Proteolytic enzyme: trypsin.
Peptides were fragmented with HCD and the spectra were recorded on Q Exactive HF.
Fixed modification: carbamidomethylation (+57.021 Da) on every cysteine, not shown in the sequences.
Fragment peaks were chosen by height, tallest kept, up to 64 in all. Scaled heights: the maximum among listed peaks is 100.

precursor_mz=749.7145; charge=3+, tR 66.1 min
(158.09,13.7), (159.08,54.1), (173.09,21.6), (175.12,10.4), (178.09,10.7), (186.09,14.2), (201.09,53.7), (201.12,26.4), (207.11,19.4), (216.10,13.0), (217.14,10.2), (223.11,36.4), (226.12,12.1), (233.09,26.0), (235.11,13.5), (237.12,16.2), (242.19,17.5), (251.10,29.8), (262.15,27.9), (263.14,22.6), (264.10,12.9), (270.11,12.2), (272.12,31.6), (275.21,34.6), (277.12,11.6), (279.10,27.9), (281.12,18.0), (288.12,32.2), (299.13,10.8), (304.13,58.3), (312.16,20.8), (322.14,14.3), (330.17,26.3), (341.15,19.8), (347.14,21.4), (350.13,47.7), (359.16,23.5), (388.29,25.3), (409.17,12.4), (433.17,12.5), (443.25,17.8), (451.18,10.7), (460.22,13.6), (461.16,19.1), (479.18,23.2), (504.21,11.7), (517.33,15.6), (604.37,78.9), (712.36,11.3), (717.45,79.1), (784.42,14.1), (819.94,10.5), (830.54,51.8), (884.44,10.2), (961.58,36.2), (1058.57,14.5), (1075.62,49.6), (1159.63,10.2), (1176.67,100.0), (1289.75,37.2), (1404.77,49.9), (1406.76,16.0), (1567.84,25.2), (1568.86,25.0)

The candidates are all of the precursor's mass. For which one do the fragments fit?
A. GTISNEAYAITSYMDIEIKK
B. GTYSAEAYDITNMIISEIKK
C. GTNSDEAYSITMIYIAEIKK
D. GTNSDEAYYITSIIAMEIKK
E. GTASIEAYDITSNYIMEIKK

The answer is B, GTYSAEAYDITNMIISEIKK.

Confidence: high, 99%
Fragment assignments: y10 1176.67, y6 717.45, y5 604.37, b3-18 304.13, b2 159.08, int. AE 201.09, y7 830.54, y12 1404.77, y9 1075.62, int. AYD 350.13, y11 1289.75, int. YS-28 223.11, y8 961.58, y2 275.21, int. SAE 288.12, int. AEA 272.12, int. YS 251.10, int. YD 279.10, int. IS 201.12, int. DIT 330.17, int. YS-18 233.09, y3 388.29, y13 1567.84, int. SAEA 359.16, int. EAYD 479.18, int. AE-28 173.09, int. TNM 347.14, int. DIT-18 312.16, int. AY-28 207.11, int. IISE 443.25, int. IK 242.19, y4 517.33, b3 322.14, y13(2+) 784.42, int. ITNM 460.22, int. AY 235.11, int. TN 216.10, b4 409.17, int. SAE-18 270.11, int. YSAE 451.18, y14(2+) 819.94